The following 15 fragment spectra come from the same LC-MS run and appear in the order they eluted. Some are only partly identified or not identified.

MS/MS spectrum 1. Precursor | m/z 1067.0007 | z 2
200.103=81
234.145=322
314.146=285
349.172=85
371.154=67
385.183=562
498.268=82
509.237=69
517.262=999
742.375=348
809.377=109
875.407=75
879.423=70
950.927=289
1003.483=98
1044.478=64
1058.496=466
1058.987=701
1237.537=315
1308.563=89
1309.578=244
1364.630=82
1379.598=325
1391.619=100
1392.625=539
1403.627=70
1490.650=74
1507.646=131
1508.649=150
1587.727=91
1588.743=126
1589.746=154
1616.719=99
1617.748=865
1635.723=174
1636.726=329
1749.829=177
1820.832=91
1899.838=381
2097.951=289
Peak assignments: no assignments
Putative peptide: unassigned
Observed mass: 2131.987 Da

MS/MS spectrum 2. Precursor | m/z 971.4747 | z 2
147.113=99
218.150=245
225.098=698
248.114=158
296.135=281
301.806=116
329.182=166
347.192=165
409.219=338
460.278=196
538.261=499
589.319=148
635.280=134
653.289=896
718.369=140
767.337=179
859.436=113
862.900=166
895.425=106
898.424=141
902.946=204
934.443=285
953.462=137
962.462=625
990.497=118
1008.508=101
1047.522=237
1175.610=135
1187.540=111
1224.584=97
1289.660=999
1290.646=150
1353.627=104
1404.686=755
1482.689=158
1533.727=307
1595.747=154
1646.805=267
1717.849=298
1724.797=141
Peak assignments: y_1 147.113 | y_2 218.150 | b_2 225.098 | b_3 296.135 | y_3-H2O 329.182 | y_3 347.192 | b_4 409.219 | y_4 460.278 | b_5 538.261 | y_5 589.319 | b_6-H2O 635.280 | b_6 653.289 | y_6 718.369 | b_7 767.337 | y_15++ 859.436 | b_15++ 862.900 | b_8 895.425 | b_16++ 898.424 | y_16++ 902.946 | y_8 934.443 | precursor-H2O++ 962.462 | b_9-H2O 990.497 | b_9 1008.508 | y_9 1047.522 | y_10 1175.610 | b_11 1224.584 | y_11 1289.660 | b_12 1353.627 | y_12 1404.686 | y_13 1533.727 | b_14 1595.747 | y_14 1646.805 | y_15 1717.849 | b_15 1724.797
Putative peptide: HSALEN[Deamidated]NKLSEEELEAK - 0.95 / HSALENN[Deamidated]KLSEEELEAK - 0.05
Same sequence; the site is what is uncertain.
Intensity explained: 92%
Backbone bonds with an ion: 15 of 16
Protein: Glutathione S-transferase (SMACR_04477, A0A8S9A1Q6)
Observed mass: 1940.935 Da

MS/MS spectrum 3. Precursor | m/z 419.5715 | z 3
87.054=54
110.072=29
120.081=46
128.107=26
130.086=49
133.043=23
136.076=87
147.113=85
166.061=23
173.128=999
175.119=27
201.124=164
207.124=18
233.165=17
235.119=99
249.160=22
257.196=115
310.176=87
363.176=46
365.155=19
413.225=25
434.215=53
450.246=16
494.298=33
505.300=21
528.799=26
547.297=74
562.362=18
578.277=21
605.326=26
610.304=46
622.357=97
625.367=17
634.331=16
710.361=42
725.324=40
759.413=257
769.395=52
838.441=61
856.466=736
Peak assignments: immonium H 110.072 | y_1-NH3 130.086 | immonium Y 136.076 | y_1 147.113 | a_2 173.128 | b_2 201.124 | int PH-CO 207.124 | int PH 235.119 | y_2 310.176 | int PHQ 363.176 | int PHQA 434.215 | int HQAI 450.246 | y_4 494.298 | y_9++ 528.799 | int PHQAI 547.297 | y_5-NH3 605.326 | y_5 622.357 | int PHQAIY 710.361 | y_6 759.413 | y_7 856.466
Putative peptide: SLSLPHQAIYK - 0.99
Intensity explained: 81%
Backbone bonds with an ion: 7 of 10
Protein: ATP synthase subunit delta, mitochondrial (SMACR_12083, A0A8S8ZKS3)
Observed mass: 1255.693 Da

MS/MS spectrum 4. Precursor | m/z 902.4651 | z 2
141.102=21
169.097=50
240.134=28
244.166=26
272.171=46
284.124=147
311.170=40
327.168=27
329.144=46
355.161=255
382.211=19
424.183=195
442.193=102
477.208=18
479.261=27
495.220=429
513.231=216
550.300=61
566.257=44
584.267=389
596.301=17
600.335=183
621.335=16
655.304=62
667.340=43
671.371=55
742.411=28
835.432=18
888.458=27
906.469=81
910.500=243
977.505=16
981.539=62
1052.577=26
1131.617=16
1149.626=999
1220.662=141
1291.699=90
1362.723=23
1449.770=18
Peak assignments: a_2 141.102 | b_2 169.097 | int AAP 240.134 | y_2 244.166 | b_3 284.124 | int AAAP 311.170 | a_4 327.168 | b_4 355.161 | b_5-H2O 424.183 | b_5 442.193 | int PAAPAA 479.261 | b_6-H2O 495.220 | b_6 513.231 | b_7-H2O 566.257 | b_7 584.267 | y_6 600.335 | b_8 655.304 | y_7 671.371 | y_8 742.411 | y_10 910.500 | y_11 981.539 | y_12 1052.577 | y_13-H2O 1131.617 | y_13 1149.626 | y_14 1220.662 | y_15 1291.699 | y_17 1449.770
Putative peptide: [Delta:H(2)C(2)]-AADASAAAPAAPAAAPTSAPK - 0.90
Intensity explained: 90%
Backbone bonds with an ion: 14 of 20
Protein: Histone H1 (SMACR_05926, A0A8S8ZTV5)
Observed mass: 1802.916 Da

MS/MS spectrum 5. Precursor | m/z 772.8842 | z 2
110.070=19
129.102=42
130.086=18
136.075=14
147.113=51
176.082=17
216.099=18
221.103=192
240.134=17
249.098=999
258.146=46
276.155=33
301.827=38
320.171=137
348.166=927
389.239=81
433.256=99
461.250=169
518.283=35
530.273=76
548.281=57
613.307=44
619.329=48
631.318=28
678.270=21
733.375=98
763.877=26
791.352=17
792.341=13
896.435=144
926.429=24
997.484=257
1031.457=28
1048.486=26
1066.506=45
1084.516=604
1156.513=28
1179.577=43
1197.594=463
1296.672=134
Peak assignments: immonium H 110.070 | y_1-H2O 129.102 | y_1-NH3 130.086 | immonium Y 136.075 | y_1 147.113 | int NT 216.099 | a_2 221.103 | b_2 249.098 | y_2-H2O 258.146 | y_2 276.155 | a_3 320.171 | b_3 348.166 | y_3 389.239 | a_4 433.256 | b_4 461.250 | y_4 518.283 | b_5-H2O 530.273 | b_5 548.281 | y_5 619.329 | b_6-H2O 631.318 | y_6 733.375 | precursor-H2O++ 763.877 | y_7 896.435 | b_8 926.429 | y_8 997.484 | y_9-H2O 1066.506 | y_9 1084.516 | y_10-H2O 1179.577 | y_10 1197.594 | y_11 1296.672
Putative peptide: [Glu->pyro-Glu]-EHVLSTYNTELEK - 0.75
Observed mass: 1543.754 Da

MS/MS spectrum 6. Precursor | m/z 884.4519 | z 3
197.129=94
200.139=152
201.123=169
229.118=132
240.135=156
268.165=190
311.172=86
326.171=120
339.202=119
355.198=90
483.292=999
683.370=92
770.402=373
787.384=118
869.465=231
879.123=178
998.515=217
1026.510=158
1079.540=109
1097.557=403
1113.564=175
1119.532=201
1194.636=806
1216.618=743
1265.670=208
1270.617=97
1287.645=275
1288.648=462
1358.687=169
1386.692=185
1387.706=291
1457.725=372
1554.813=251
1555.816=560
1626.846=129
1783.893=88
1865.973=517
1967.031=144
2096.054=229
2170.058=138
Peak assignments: no assignments
Putative peptide: none found
Observed mass: 2650.334 Da

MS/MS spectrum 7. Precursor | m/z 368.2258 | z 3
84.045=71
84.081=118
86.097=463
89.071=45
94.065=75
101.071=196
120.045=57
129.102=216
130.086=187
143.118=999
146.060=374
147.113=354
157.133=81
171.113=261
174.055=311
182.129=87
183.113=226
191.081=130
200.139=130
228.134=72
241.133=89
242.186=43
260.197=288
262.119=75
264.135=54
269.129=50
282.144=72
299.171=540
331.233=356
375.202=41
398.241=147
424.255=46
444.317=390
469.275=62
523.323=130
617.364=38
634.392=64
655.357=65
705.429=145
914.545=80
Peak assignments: immonium Q-NH3 84.045 | immonium K-NH3 84.081 | immonium L/I 86.097 | immonium Q 101.071 | y_1-H2O 129.102 | y_1-NH3 130.086 | a_2 143.118 | y_1 147.113 | b_2 171.113 | int QV-CO 200.139 | int QV 228.134 | y_2-H2O 242.186 | y_2 260.197 | int AW[Trp->Kynurenin] 262.119 | b_3-NH3 282.144 | b_3 299.171 | y_3 331.233 | int AW[Trp->Kynurenin]L 375.202 | b_4 398.241 | y_4 444.317 | b_5 469.275 | y_9++ 523.323 | y_5-NH3 617.364 | y_5 634.392 | y_6 705.429
Putative peptide: GIQVAW[Trp->Kynurenin]LALK - 0.90
Intensity explained: 76%
Backbone bonds with an ion: 9 of 9
Protein: VWFA domain-containing protein (SMACR_00467, A0A8S9A381)
Observed mass: 1101.656 Da

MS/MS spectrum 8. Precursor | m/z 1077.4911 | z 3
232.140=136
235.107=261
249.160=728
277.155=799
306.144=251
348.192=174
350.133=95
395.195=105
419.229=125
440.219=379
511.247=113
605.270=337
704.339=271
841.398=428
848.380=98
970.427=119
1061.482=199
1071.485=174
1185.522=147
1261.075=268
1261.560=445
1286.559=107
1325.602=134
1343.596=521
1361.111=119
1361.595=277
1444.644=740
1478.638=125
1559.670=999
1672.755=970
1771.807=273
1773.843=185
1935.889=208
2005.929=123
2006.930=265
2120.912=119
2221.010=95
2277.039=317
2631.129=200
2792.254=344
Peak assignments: y_2 232.140 | int YA 235.107 | a_2 249.160 | b_2 277.155 | int YAA 306.144 | int LYA 348.192 | int DAY 350.133 | int LYAA 419.229 | b_3 440.219 | b_4 511.247 | y_5 605.270 | y_6 704.339 | y_7 841.398 | y_8 970.427 | y_9 1071.485 | y_10 1185.522 | y_11 1286.559 | y_12-H2O 1325.602 | y_12 1343.596 | y_13 1444.644 | y_14 1559.670 | y_15 1672.755 | y_16 1771.807 | y_18 2005.929 | y_18 isotope 2006.930 | y_19 2120.912 | y_21 2277.039 | y_25-H2O 2631.129
Putative peptide: YLYAAEGGEGVDAYVIDTGTNTEHVD[Dehydrated]FEGR - 0.80 / YLYAAEGGEGVDAYVIDTGTNTEHVDFE[Dehydrated]GR - 0.10
Same sequence; the site is what is uncertain.
Protein: Uncharacterized protein (SMACR_01351, A0A8S8ZR45)
Observed mass: 3229.451 Da

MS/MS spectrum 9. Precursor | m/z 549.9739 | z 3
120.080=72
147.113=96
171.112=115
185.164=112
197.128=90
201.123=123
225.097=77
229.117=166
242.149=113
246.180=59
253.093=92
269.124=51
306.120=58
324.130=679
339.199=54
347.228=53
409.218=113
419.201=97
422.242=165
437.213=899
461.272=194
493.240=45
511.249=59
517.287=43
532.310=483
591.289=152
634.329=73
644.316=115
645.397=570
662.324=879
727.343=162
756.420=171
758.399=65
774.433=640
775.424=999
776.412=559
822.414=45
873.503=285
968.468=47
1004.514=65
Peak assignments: y_1 147.113 | int TV 201.123 | a_2 225.097 | int VE 229.117 | int GAL 242.149 | y_2 246.180 | b_2 253.093 | b_3-H2O 306.120 | b_3 324.130 | int AIPG 339.199 | y_3 347.228 | a_4 409.218 | b_4-H2O 419.201 | b_4 437.213 | y_4 461.272 | y_5 532.310 | b_6 591.289 | a_7 634.329 | b_7-H2O 644.316 | y_6 645.397 | b_7 662.324 | y_7-H2O 756.420 | y_7 774.433 | y_8 873.503
Putative peptide: N[Deamidated]HAIPGALVELANTVK - 0.99
Intensity explained: 70%
Backbone bonds with an ion: 13 of 15
Protein: Pyruvate decarboxylase (SMACR_04539, A0A8S8ZR47)
Observed mass: 1646.900 Da

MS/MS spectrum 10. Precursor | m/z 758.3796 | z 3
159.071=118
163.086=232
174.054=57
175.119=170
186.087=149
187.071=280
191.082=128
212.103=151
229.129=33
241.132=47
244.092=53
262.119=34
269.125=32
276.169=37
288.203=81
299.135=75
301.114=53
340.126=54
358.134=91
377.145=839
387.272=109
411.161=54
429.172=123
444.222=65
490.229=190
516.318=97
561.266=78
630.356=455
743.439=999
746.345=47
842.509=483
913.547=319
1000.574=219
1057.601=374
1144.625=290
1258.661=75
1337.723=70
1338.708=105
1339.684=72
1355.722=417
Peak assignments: y_1 175.119 | int AGG 186.087 | b_2 187.071 | int PN 212.103 | int NE 244.092 | int AW[Trp->Kynurenin] 262.119 | y_2 288.203 | int PNS 299.135 | int GAGD 301.114 | b_3 377.145 | y_3 387.272 | b_4 490.229 | y_4 516.318 | b_5 561.266 | y_5 630.356 | y_6 743.439 | b_8 746.345 | y_7 842.509 | y_8 913.547 | y_9 1000.574 | y_10 1057.601 | y_11 1144.625 | y_13-H2O 1337.723 | y_13-NH3 1338.708 | y_13 1355.722
Putative peptide: DAW[Trp->Kynurenin]IAGGAGDPNSGSAVLNEVIR - 0.90
Intensity explained: 83%
Backbone bonds with an ion: 17 of 22
Protein: Uncharacterized protein (SMACR_02840, A0A8S8ZV32)
Observed mass: 2272.117 Da

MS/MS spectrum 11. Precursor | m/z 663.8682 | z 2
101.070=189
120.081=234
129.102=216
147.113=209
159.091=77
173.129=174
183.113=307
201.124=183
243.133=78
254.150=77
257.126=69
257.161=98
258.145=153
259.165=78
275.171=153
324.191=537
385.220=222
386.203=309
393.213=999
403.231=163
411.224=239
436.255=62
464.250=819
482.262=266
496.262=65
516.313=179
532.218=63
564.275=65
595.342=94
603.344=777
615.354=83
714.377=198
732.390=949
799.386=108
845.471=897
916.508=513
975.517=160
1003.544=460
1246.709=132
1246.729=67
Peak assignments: immonium Q 101.070 | y_1-H2O 129.102 | y_1 147.113 | int LS-CO 173.129 | a_2 183.113 | int LS 201.124 | int LE 243.133 | int QQ 257.126 | y_2-H2O 257.161 | y_2-NH3 258.145 | y_2 275.171 | b_3 324.191 | y_3-H2O 385.220 | y_3-NH3 386.203 | b_4-H2O 393.213 | y_3 403.231 | b_4 411.224 | b_5-H2O 464.250 | b_5 482.262 | y_4 516.313 | b_6 595.342 | y_5 603.344 | y_6-H2O 714.377 | y_6 732.390 | y_7 845.471 | y_8 916.508 | y_9 1003.544
Putative peptide: [Glu->pyro-Glu]-EVLSALESIQQK - 0.75
Observed mass: 1325.722 Da

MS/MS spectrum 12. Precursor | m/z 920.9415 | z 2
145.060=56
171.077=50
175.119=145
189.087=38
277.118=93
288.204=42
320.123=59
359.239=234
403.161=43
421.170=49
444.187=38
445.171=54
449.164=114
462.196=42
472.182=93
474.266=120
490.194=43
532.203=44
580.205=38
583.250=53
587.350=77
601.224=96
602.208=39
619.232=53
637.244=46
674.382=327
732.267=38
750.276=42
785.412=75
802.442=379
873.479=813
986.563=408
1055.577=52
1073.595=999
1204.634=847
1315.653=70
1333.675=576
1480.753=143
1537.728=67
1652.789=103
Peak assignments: b_2-H2O 171.077 | y_1 175.119 | b_2 189.087 | int FE 277.118 | y_2 288.204 | int N[Deamidated]GF 320.123 | y_3 359.239 | int TN[Deamidated]GF 421.170 | int N[Deamidated]GFE 449.164 | y_4 474.266 | b_5-H2O 490.194 | y_5 587.350 | b_6-H2O 619.232 | b_6 637.244 | y_6 674.382 | b_7-H2O 750.276 | y_7-NH3 785.412 | y_7 802.442 | y_8 873.479 | y_9 986.563 | y_10-H2O 1055.577 | y_10 1073.595 | y_11 1204.634 | y_12 1333.675 | y_13 1480.753 | y_15 1652.789
Putative peptide: STN[Deamidated]GFEMSLAQSLDAIR - 0.98
Intensity explained: 89%
Backbone bonds with an ion: 14 of 16
Protein: Aminopeptidase (SMACR_00380, A0A8S8ZP02)
Observed mass: 1839.868 Da

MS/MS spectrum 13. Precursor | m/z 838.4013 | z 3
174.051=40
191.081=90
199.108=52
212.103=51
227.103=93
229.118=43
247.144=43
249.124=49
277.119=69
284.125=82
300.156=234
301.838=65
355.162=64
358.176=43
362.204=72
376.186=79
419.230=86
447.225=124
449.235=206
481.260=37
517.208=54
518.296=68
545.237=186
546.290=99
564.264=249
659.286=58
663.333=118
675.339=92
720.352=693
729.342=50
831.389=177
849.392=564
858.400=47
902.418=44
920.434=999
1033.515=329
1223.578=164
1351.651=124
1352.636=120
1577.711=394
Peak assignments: int PE-CO 199.108 | int NP 212.103 | int PE 227.103 | int VE 229.118 | int FV 247.144 | int EF-CO 249.124 | int EF 277.119 | int PEG 284.125 | b_3 300.156 | int PEGA 355.162 | int EFV-H2O 358.176 | y_3 362.204 | int EFV 376.186 | a_4 419.230 | b_4 447.225 | y_4 449.235 | a_5 518.296 | int PEGAW[Trp->Kynurenin] 545.237 | b_5 546.290 | y_5 564.264 | y_6 663.333 | b_6 675.339 | y_7 720.352 | y_8-H2O 831.389 | y_8 849.392 | y_9-H2O 902.418 | y_9 920.434 | y_13 1351.651
Putative peptide: GLEFVEFNPEGAW[Trp->Kynurenin]LAEGVDSNTK - 0.90
Intensity explained: 77%
Backbone bonds with an ion: 12 of 22
Protein: DUF866 domain protein (SMACR_06259, A0A8S8ZHK9)
Observed mass: 2512.182 Da

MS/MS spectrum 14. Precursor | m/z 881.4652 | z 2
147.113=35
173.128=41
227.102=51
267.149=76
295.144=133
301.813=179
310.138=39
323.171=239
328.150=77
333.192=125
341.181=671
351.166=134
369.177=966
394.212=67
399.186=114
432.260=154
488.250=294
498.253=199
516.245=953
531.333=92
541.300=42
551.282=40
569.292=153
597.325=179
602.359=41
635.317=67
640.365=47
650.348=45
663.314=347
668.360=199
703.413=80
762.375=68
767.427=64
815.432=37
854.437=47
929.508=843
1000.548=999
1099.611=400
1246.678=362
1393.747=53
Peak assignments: y_1 147.113 | int PE 227.102 | int FF-CO 267.149 | int FF 295.144 | int PET-H2O 310.138 | int PET 328.150 | y_2 333.192 | a_4 341.181 | b_4-H2O 351.166 | b_4 369.177 | int FFV 394.212 | int APET 399.186 | y_3 432.260 | a_5 488.250 | int PETAV 498.253 | b_5 516.245 | y_4 531.333 | y_10-H2O++ 541.300 | int PETAVV 597.325 | y_5 602.359 | a_6 635.317 | b_6 663.314 | y_6 703.413 | b_7 762.375 | y_7-NH3 815.432 | y_8 929.508 | y_9 1000.548 | y_10 1099.611 | y_11 1246.678 | y_12 1393.747
Putative peptide: [Glu->pyro-Glu]-EGSIFFVAPETAVVWK - 0.75
Observed mass: 1760.916 Da

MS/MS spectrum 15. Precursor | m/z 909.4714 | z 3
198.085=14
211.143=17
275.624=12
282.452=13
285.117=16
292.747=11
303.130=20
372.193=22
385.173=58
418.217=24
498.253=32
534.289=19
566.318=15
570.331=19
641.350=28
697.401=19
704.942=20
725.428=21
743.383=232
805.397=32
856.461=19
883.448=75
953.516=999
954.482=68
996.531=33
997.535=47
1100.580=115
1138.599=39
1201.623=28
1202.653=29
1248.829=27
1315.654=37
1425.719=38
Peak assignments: int PL 211.143 | int SNT-H2O 285.117 | int SNT 303.130 | y_6++ 372.193 | b_3 385.173 | y_3 418.217 | b_4 498.253 | b_9++ 534.289 | y_6 743.383 | b_14-NH3++ 805.397 | y_7 856.461 | b_7 883.448 | y_8 953.516 | b_8 996.531 | y_9 1100.580 | b_10 1138.599 | y_10 1201.623
Putative peptide: [Formyl]-INELKQEIAAWSNTFPLPVEGWR - 0.85
Intensity explained: 81%
Backbone bonds with an ion: 12 of 22
Protein: Serine hydroxymethyltransferase (SMACR_03713, A0A8S9A4H1)
Observed mass: 2725.392 Da

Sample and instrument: The biological material was derived from Sordaria macrospora. Recorded for this sample: strain: R19027 (wild type); genotype: wild type; genome: PRJNA391581; material: mycelium; time: 7 days; medium: BMM liquid medium; method: trypsin digestion, pH 8. Proteins were digested with trypsin.